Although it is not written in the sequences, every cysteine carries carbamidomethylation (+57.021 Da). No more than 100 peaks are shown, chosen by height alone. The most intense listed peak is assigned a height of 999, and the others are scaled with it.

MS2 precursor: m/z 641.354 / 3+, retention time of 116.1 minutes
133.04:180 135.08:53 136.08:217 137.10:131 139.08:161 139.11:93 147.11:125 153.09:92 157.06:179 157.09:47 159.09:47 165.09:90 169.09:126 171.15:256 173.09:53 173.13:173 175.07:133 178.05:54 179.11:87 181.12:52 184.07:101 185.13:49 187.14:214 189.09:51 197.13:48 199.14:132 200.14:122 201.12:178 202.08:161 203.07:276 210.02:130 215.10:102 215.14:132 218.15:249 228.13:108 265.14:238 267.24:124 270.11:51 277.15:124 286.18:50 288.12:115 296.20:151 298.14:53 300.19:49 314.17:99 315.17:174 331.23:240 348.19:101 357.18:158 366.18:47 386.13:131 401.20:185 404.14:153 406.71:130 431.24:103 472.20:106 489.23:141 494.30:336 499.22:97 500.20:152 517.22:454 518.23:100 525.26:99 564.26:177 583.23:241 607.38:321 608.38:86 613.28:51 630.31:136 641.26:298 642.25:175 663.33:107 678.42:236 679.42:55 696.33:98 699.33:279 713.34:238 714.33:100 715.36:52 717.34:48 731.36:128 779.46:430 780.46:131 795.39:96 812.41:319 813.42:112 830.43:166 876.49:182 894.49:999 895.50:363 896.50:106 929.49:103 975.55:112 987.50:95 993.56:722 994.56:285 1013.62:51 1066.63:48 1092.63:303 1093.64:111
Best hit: SDSNIITVVVDTALYIAK
Estimated probability: 0.99
Modifications: none
Molecular formula: C86H144N20O29
Calculated monoisotopic mass: 1921.0408 Da
Matched intensity: 70%
Neutral mass: 1921.040 Da
Order not fixed by the main ion series: S1-D2, S3-N4
Ions assigned: y8 894.49; y9 993.56; b5 517.22; y7 779.46; y8 M+1 895.50; y4 494.30; y5 607.38; b8-H2O 812.41; y10 1092.63; y9 M+1 994.56; b2 203.07; VV-CO internal 171.15; y2 218.15; y3 331.23; b7-H2O 713.34; y6 678.42; imm Y 136.08; IT-CO internal 187.14; DTAL internal 401.20; y8-H2O 876.49; y2-NH3 201.12; SNI internal 315.17; b8 830.43; SN internal 202.08; b4 404.14; b5-NH3 500.20; a5 489.23; b6 630.31; a2 175.07; VV internal 199.14; IT internal 215.14; b4-H2O 386.13; y7 M+1 780.46; b7 731.36; y1 147.11; LY internal 277.15; y2-H2O 200.14; DTA internal 288.12; y9-H2O 975.55; y10 M+1 1093.64; NI internal 228.13; y8 M+2 896.50; b9 929.49; VD internal 215.10; SN-H2O internal 184.07; ALY internal 348.19; b7-NH3 714.33; b5 M+1 518.23; VVD internal 314.17; b5-H2O 499.22; y5 M+1 608.38; y6 M+1 679.42; TA internal 173.09; DTA-H2O internal 270.11; b6-NH3 613.28; TAL internal 286.18; AL internal 185.13; TVV internal 300.19; IT-H2O internal 197.13

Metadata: Origin (species): Homo sapiens. Recorded for this sample: material: lung tissue; clinical group: adjacent non-malignant lung tissue; method: nanoLC-MS/MS, Q Exactive Plus, data-dependent, label-free. Acquired with HCD fragmentation.